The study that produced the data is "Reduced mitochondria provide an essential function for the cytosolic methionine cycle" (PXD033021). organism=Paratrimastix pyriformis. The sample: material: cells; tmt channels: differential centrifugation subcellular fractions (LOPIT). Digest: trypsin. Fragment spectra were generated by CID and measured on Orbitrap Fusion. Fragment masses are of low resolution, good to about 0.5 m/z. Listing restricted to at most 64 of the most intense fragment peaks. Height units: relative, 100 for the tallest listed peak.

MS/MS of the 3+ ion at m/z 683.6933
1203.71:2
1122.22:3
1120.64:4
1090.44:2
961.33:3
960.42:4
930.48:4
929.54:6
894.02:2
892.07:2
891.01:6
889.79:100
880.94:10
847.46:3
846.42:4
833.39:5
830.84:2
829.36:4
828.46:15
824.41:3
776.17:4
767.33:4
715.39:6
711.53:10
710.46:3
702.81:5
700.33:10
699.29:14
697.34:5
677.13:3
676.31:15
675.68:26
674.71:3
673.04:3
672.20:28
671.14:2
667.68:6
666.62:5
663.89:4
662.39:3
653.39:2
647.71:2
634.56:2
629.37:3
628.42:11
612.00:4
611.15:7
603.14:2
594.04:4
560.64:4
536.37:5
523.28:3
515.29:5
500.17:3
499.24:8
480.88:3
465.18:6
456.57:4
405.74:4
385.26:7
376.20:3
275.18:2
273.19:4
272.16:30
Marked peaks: y(2) +PR at 272.16, y(3) +L at 385.26, y(4) +N at 499.24, y(6) +AE at 699.29, y(7) +F at 846.42, y(8) +N at 960.42, y(8)^2+ at 480.88, y(9) +C(cam) at 1120.64, b(3) +(tmt)-GID at 515.29, b(5) +LS at 715.39, b(6) +L at 828.46, b(7) +T at 929.54, b(9) +C(cam)N at 1203.71, b(10)^2+ +F at 675.68, b(14)^2+ at 889.79, b(4) or y(5) at 628.42, y(12)^2+ or b(11)^2+ at 711.53, b(14)-H2O^2+ or b(14)-NH3^2+ at 880.94, y(4) isotope at 500.17, b(7) isotope at 930.48, y(8) isotope at 961.33
Proposed peptide: (tmt)-GIDLSLTC(cam)NFAENLPR, near certain
Elemental formula: C86[13C]4H146N23[15N]O28S | Bond coverage: 10 of 15 | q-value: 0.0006 | From protein: Duf1000 Domain of Thioredoxin-Li 1 (PAPYR_4076, A0ABQ8UNG1) | Residues: 265-280 | Neutral mass: 2048.058 Da | Peptide ends: one end was not made by the enzyme | Order taken from the database: G1-D3, L4-S5, A11-E12, P15-R16